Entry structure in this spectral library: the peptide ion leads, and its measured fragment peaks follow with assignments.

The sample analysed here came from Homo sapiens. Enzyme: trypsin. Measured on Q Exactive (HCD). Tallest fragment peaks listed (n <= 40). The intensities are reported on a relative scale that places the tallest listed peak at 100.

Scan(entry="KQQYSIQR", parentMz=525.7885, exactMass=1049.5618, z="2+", m_z=np.array([937.496,922.472,905.447,819.417,798.345,794.414,777.387,776.400,774.432,734.344,666.356,646.339,632.306,592.293,587.277,533.256,517.765,517.274,503.294,493.720,484.713,474.244,452.734,276.156,258.144,257.160,253.093,250.118,240.134,239.150,232.075,225.098,175.119,147.113,136.076,130.086,129.102,115.087,110.071,101.071]), abundance=np.array([6,46,15,9,14,52,8,6,27,21,19,22,6,7,10,6,6,10,10,9,5,9,7,8,12,7,31,21,11,8,7,11,20,26,20,15,100,6,23,7]), assignment=["","y7+","y7-NH3+","","","y6+","y6-NH3+","y6-H2O+","","","y5+","","","","","","","precursor-NH3++","y4+","","","","y7-H2O++","","","b2+","","","b2-NH3+","b2-H2O+","","","y1+","","immonium Y","","","","","immonium Q"])
Chance of being right: 99%